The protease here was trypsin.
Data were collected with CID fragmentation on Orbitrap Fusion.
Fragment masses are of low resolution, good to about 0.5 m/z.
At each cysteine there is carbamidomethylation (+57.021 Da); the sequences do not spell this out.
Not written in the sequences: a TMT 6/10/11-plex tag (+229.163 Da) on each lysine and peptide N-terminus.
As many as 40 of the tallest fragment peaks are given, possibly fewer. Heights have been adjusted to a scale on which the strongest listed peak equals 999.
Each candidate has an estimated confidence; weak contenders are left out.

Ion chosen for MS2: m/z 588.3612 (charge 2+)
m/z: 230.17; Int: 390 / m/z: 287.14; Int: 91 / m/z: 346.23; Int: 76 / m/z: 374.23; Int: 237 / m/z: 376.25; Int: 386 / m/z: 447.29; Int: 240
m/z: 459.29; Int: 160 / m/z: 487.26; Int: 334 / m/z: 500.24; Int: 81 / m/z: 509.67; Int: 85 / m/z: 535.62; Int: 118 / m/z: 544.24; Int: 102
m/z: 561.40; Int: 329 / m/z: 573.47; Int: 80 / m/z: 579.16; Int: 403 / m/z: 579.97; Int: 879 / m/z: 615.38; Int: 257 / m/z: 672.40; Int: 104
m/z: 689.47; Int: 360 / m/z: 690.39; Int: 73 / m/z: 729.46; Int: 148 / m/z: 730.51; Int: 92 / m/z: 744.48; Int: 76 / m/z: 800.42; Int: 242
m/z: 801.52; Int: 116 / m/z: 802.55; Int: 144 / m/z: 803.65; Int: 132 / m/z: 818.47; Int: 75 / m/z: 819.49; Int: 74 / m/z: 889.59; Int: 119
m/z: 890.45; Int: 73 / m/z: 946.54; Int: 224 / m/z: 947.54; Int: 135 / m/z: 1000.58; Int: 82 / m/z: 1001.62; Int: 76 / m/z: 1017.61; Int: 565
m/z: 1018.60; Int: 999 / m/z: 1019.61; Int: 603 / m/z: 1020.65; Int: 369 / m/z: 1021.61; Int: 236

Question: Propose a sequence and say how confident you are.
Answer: GSIQNAK (very high)

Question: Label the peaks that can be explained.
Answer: [(376.25, "y1"), (447.29, "y2"), (561.40, "y3"), (689.47, "y4"), (802.55, "y5"), (889.59, "y6"), (287.14, "b1"), (374.23, "b2"), (487.26, "b3"), (615.38, "b4"), (729.46, "b5"), (800.42, "b6"), (672.40, "y4-NH3"), (346.23, "a2"), (459.29, "a3"), (579.16, "p-H2O(2+)"), (690.39, "y4 M+1"), (801.52, "b6 M+1"), (890.45, "y6 M+1")]

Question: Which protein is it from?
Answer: Pecanex-like protein 1 (PCNX1, Q96RV3), residues 1968 to 1974; number of other genes with the same peptide: 1.

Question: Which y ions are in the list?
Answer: y1, y2, y3, y4, y5 and y6.

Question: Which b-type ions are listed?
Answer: b1, b2, b3, b4, b5 and b6.

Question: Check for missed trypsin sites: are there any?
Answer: No missed sites.